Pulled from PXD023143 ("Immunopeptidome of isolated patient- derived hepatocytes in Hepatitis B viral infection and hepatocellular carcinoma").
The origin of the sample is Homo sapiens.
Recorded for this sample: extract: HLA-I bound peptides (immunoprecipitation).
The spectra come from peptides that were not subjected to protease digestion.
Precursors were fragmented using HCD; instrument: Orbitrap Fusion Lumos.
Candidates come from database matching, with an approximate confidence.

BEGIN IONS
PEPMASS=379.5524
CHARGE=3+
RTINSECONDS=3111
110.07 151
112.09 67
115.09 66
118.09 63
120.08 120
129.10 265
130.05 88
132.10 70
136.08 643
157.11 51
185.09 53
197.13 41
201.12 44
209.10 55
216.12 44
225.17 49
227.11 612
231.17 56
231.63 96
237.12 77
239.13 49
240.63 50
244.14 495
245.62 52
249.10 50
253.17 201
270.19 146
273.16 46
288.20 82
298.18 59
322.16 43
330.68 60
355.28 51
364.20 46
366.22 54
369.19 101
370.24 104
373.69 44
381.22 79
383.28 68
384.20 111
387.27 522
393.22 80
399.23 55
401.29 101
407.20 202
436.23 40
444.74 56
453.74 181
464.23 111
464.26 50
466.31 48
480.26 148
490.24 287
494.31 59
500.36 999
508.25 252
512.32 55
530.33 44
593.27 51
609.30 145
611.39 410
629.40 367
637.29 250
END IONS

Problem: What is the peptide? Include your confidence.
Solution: SRYTEIRLV
Est. probability: 0.99
Alternative assignments: -

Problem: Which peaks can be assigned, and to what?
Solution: 112.09: imm R-NH3; 118.09: y1; 136.08: imm Y; 227.11: b2-NH3; 231.17: y2; 244.14: b2; 245.62: b4-H2O^2+; 270.19: int(IR); 370.24: y3-NH3; 381.22: int(EIR-H2O); 383.28: int(IRL); 387.27: y3; 399.23: int(EIR); 407.20: b3; 444.74: b7-H2O^2+; 453.74: b7^2+; 480.26: a4; 490.24: b4-H2O; 500.36: y4; 508.25: b4; 512.32: int(EIRL); 609.30: a5; 611.39: y5-H2O; 629.40: y5; 637.29: b5

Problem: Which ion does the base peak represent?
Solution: m/z 500.36 = y4; the last 4 residues (IRLV), charge 1+.